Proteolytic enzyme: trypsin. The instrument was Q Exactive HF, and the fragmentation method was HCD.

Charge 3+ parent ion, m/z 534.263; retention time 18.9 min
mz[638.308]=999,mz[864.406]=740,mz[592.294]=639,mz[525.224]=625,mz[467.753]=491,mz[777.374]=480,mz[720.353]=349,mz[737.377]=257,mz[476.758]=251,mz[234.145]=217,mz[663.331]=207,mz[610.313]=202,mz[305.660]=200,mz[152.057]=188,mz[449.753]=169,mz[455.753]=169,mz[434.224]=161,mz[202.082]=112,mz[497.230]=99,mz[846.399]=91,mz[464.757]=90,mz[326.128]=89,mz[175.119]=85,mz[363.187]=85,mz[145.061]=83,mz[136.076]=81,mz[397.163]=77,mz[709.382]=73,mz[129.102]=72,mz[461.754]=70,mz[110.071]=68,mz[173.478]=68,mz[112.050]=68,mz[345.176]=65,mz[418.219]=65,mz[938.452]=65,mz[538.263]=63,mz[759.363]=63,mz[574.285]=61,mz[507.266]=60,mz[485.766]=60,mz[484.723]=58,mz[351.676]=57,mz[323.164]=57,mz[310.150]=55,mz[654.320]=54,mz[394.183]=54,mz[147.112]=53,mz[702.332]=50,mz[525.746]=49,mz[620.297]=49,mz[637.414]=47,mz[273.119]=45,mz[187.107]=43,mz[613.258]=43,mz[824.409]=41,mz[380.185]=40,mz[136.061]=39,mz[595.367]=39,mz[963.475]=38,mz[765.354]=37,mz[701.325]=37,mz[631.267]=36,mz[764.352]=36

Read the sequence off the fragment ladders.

In neutral form, the 3+ precursor at m/z 534.263 has a mass of 1599.767 Da.

y fragments, read from the C-terminus, starting with one water and one proton (19.018):
y1 147.112: +128.094 = K
y2 234.145: +87.033 = S
y3 363.187: +129.042 = E
y4 434.224: +71.037 = A
y6 592.294: +158.070 = a mass that would fit A + S, or G + T
y7 663.331: +71.037 = A
y8 720.353: +57.022 = G
y9 777.374: +57.021 = G
y10 864.406: +87.032 = S
y11 963.475: +99.069 = V
Gap between the last y ion and the whole peptide (MH+): 637.30 = an unresolved gap

b ions in order from the N-terminus, measured from a proton (1.007):
b ion 326.128: +325.121 = an unresolved gap
b ion 397.163: +71.035 = A
b ion 525.224: +128.061 = a mass that would fit Q, or A + G
b ion 638.308: +113.084 = L/I
b ion 737.377: +99.069 = V
b ion 824.409: +87.032 = S
b ion 938.452: +114.043 = possibly N, or G + G

Together the steps give [325.121]A[128.061]LVSGGA[158.070]AESK, with each open stretch written as its mass. Each L may be isoleucine.

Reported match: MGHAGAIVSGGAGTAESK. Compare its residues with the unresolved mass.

325.121 Da is MGH, whose residues add up to 325.121.
128.061 Da is GA, whose residues add up to 128.059.
158.070 Da is GT, whose residues add up to 158.069.
Total: 1599.768 Da calculated, 1599.767 Da from the precursor.

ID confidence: high
Assigned peaks: 110.07 = imm. H, 129.10 = y1-H2O, 145.06 = internal SG, 147.11 = y1, 187.11 = internal VS, 202.08 = internal SGG, 234.15 = y2, 273.12 = internal SGGA, 323.16 = y7-H2O^2+, 326.13 = b3, 345.18 = y3-H2O, 351.68 = y8-H2O^2+, 363.19 = y3, 380.19 = y9-H2O^2+, 397.16 = b4, 434.22 = y4, 497.23 = a6, 525.22 = b6, 574.29 = y6-H2O, 592.29 = y6, 610.31 = a7, 620.30 = b7-H2O, 638.31 = b7, 663.33 = y7, 709.38 = a8, 720.35 = y8, 737.38 = b8, 759.36 = y9-H2O, 777.37 = y9, 824.41 = b9, 846.40 = y10-H2O, 864.41 = y10, 938.45 = b11, 963.48 = y11